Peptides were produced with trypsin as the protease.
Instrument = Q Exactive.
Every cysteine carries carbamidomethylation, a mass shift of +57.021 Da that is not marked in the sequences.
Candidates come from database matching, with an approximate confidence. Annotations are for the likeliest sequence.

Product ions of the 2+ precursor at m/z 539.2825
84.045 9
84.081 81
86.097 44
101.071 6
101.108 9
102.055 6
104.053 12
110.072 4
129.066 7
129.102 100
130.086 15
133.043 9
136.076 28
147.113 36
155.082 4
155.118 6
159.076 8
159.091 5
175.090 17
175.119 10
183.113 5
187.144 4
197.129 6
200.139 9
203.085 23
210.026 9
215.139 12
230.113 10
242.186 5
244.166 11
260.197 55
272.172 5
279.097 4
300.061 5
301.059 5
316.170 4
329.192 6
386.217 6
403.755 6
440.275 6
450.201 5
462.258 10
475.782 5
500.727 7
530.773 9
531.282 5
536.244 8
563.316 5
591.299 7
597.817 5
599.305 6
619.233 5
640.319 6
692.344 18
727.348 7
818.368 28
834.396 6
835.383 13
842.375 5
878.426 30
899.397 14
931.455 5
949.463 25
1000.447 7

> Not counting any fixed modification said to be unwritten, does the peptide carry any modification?
The answer is no.

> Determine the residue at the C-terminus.
Lysine, i.e. K.

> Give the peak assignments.
129.102: y1-H2O
84.081: immonium K-NH3
260.197: y2
86.097: immonium L/I
147.113: y1
878.426: y7
818.368: b7
949.463: y8
692.344: y6
130.086: y1-NH3
462.258: y4
200.139: b2
530.773: prec-NH3 2+
84.045: immonium E-H2O
101.108: a1
591.299: y5
386.217: b3
102.055: immonium E
159.091: immonium W
242.186: y2-H2O
931.455: b8
183.113: b2-NH3

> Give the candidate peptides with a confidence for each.
KAWTESDLK
Posterior probability: 99%
Alternative assignments: nothing close

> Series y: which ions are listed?
y1, y2, y4, y5, y6, y7 and y8.

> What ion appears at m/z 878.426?
Identity of m/z 878.426: y7 - the last 7 residues (WTESDLK), charge 1+.

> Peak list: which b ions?
b2, b3, b7 and b8.